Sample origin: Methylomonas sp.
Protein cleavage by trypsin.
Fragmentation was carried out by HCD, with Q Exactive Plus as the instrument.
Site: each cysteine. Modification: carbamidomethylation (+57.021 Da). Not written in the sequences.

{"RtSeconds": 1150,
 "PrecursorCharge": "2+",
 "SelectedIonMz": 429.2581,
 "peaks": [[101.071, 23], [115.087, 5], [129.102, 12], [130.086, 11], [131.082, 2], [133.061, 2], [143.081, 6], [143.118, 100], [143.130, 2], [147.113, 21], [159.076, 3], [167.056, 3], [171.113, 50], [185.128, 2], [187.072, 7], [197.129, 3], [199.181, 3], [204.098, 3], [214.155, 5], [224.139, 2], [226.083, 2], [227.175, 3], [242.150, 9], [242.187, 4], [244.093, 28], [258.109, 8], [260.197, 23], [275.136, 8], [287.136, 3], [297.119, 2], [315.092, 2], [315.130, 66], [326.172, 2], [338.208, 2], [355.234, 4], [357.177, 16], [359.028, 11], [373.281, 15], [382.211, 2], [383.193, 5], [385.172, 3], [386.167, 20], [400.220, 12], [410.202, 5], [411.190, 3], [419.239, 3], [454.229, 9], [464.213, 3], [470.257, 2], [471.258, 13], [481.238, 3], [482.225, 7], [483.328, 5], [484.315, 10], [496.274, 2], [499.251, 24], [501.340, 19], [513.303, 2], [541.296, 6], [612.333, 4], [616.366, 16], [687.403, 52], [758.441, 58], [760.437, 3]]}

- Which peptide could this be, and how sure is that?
  VAADQLIK
Probability correct: 99%

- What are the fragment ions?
  147.113 is y1, 260.197 is y2, 373.281 is y3, 501.340 is y4, 616.366 is y5, 687.403 is y6, 758.441 is y7, 171.113 is b2, 242.150 is b3, 357.177 is b4, 129.102 is y1-H2O, 130.086 is y1-NH3, 242.187 is y2-H2O, 483.328 is y4-H2O, 484.315 is y4-NH3, 224.139 is b3-H2O, 143.118 is a2, 214.155 is a3, 115.087 is AA-CO internal, 143.081 is AA internal, 159.076 is AD-CO internal, 187.072 is AD internal, 199.181 is LI-CO internal, 227.175 is LI internal, 244.093 is DQ internal, 258.109 is AAD internal, 315.130 is ADQ internal, 355.234 is QLI internal, 386.167 is AADQ internal, 470.257 is DQLI internal, 101.071 is Q immonium

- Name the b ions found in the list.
  b2, b3 and b4.

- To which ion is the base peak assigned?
  Peak at m/z 143.118, assigned a2: the first 2 residues (VA), charge 1+, minus CO.

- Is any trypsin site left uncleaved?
  Zero.